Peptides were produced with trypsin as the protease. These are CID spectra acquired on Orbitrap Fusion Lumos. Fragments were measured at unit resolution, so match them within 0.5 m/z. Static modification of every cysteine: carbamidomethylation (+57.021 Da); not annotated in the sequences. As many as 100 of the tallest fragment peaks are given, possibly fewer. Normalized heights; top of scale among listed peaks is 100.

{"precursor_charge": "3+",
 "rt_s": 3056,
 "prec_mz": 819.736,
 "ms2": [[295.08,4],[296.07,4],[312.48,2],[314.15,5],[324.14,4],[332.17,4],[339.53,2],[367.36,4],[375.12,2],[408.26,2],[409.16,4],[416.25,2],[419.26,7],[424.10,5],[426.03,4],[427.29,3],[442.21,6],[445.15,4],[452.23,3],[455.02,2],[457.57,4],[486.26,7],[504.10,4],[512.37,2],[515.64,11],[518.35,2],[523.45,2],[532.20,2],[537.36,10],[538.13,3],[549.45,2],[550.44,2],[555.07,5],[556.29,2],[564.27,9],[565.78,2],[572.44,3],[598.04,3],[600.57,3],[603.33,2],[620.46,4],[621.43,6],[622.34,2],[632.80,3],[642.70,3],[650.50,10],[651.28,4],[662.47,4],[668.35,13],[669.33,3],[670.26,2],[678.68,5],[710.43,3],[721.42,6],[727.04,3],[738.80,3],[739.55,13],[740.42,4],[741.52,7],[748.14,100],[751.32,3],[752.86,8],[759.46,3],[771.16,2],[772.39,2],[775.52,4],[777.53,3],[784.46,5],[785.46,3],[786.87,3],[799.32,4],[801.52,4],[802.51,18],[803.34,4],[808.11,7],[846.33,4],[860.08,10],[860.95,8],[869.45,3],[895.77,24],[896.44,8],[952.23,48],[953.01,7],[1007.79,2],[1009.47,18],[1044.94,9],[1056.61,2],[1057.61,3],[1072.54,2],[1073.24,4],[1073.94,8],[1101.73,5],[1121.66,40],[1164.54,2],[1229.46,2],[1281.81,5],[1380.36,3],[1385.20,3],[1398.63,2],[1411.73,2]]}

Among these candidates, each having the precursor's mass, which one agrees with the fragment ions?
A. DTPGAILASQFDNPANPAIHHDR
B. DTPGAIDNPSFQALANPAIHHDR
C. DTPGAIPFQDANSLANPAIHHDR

A - DTPGAILASQFDNPANPAIHHDR.

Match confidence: confident
Peak annotations:
y21³⁺ 748.14
y17²⁺ 952.23
y16²⁺ 895.77
b8 739.55
b7 668.35
y9²⁺ 515.64
b6-H2O 537.36
b7-H2O 650.50
y15²⁺ 860.08
y4 564.27
b8-H2O 721.42
b5 442.21
y11²⁺ 621.43
b3 314.15
b8 M+1 740.42
y3 427.29
b7 M+1 669.33
y20²⁺ 1072.54